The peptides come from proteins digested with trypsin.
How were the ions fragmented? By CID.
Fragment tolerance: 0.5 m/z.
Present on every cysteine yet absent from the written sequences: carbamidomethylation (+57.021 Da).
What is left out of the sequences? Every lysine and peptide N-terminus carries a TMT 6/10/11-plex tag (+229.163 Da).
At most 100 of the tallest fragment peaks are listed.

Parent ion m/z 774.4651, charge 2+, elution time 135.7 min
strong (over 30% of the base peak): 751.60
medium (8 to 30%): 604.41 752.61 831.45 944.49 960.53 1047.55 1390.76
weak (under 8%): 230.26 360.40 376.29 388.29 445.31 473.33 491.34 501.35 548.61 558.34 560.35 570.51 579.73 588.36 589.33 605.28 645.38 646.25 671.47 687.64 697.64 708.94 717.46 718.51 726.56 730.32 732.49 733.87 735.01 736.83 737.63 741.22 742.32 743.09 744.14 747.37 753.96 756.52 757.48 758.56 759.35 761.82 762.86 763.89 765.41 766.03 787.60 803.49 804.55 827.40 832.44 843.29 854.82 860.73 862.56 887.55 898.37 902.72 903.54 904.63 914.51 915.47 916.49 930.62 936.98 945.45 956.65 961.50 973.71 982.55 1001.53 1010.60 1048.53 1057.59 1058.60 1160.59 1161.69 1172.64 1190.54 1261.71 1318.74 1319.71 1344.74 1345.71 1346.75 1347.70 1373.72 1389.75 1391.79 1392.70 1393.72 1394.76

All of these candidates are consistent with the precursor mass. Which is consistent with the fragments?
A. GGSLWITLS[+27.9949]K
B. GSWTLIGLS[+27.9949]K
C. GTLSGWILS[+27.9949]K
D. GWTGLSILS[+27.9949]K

C - GTLSGWILS[+27.9949]K.

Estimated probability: 90%
Ions assigned: y1 (376.29) | y2 (491.34) | y3 (604.41) | y4 (717.46) | y5 (903.54) | y6 (960.53) | y7 (1047.55) | y8 (1160.59) | b2 (388.29) | b3 (501.35) | b4 (588.36) | b5 (645.38) | b6 (831.45) | b7 (944.49) | b8 (1057.59) | a6 (803.49) | a7 (916.49) | parent-H2O++ (765.41) | b4 13C (589.33) | y3 13C (605.28) | b5 13C (646.25) | y4 13C (718.51) | b6 13C (832.44) | y5 13C (904.63) | b7 13C (945.45) | y6 13C (961.50) | y7 13C (1048.53) | b8 13C (1058.60) | y8 13C (1161.69)